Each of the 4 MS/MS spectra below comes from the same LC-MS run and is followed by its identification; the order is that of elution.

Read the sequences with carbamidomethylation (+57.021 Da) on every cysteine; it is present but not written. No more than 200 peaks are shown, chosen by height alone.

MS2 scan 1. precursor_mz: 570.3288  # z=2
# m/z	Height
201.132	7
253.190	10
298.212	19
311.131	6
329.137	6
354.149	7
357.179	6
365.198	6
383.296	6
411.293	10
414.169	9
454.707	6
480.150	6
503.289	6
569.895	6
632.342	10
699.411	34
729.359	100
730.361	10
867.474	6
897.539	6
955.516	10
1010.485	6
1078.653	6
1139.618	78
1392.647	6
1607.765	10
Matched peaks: 729.359 (y8); 955.516 (y10); 298.212 (b3); 411.293 (b4); 730.361 (y8 iso1)
First choice: LAIIPGGGGTQR (prob. 0.90)
Backbone bonds with an ion: 3 of 11; From protein: Methylglutaconyl-CoA hydratase, mitochondrial (Auh, Q9JLZ3); Neutral mass: 1138.643 Da; Residues the ladder does not order: L1-A2, P5-R12

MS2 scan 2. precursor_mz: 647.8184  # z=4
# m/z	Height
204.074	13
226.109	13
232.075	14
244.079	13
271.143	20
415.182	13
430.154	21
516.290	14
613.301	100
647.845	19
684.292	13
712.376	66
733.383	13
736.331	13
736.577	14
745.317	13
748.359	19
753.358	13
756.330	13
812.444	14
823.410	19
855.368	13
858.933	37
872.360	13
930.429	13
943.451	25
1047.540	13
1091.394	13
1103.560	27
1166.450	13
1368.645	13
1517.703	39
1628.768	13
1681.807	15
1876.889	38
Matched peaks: 748.359 (y6); 1103.560 (y9); 823.410 (y14 2+); 858.933 (y15 2+); 1876.889 (y16); 613.301 (b5); 712.376 (b6); 943.451 (b8); 1628.768 (y14-NH3); 930.429 (y16-NH3 2+); 855.368 (b7-NH3); 232.075 (int(CA)); 415.182 (int(GEDI))
First choice: NRVQDVCAQGEDILNKEETQNK (prob. 0.90)
Backbone bonds with an ion: 6 of 21; From protein: Spectrin alpha chain, erythrocytic 1 (Spta1, P08032); Neutral mass: 2587.244 Da; Residues the ladder does not order: N1-D5, Q9-I13, L14-K16, E17-K22

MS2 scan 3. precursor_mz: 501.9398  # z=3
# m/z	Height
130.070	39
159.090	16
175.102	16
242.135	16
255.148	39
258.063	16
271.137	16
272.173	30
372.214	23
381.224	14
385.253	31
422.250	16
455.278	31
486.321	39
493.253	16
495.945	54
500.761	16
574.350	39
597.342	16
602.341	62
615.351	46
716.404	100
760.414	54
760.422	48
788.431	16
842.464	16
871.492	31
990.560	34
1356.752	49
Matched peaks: 272.173 (y2); 385.253 (y3); 615.351 (y5); 716.404 (y6); 455.278 (b4); 602.341 (b5); 788.431 (b6); 255.148 (y2-NH3); 597.342 (y5-H2O); 574.350 (a5); 495.945 (precursor-H2O 3+); 159.090 (W immonium)
First choice: GRLQFWTETLPR (prob. 0.99)
Backbone bonds with an ion: 6 of 11; Neutral mass: 1502.798 Da; Residues the ladder does not order: G1-Q4, E8-T9, P11-R12

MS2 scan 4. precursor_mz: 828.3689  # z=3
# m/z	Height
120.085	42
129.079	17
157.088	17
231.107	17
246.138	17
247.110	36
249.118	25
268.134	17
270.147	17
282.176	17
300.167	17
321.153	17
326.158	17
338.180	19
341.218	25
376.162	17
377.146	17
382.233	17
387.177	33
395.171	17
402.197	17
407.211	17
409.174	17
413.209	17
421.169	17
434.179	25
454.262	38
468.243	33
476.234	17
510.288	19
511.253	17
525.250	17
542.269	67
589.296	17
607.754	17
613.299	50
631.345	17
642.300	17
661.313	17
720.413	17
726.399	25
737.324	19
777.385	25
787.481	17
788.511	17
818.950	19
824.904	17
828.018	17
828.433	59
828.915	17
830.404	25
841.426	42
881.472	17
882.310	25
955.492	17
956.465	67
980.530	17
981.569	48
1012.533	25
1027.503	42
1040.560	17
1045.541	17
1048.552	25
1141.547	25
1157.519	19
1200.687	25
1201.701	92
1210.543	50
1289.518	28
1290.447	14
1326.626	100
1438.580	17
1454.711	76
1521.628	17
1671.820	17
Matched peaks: 338.180 (y2); 542.269 (y4); 613.299 (y5); 726.399 (y6); 841.426 (y7); 956.465 (y8); 1027.503 (y9); 1326.626 (y12); 1454.711 (y13); 421.169 (b3); 321.153 (y2-NH3); 525.250 (y4-NH3); 1438.580 (b12-H2O)
First choice: QYEMDSQFQGELADDLAGFYR (prob. 0.99)
Backbone bonds with an ion: 10 of 20; From protein: Aminopeptidase N (Anpep, P97449); Neutral mass: 2482.085 Da; Residues the ladder does not order: Q1-E3, M4-F8, G10-L12, G18-F19, Y20-R21

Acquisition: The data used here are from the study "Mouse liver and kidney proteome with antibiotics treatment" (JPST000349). The sample originates from Mus musculus. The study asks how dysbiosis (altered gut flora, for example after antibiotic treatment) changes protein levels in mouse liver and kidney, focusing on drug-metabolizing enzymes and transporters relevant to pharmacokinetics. Recorded for this sample: material: liver. The digesting enzyme was trypsin. Mass spectrometer: TripleTOF 5600.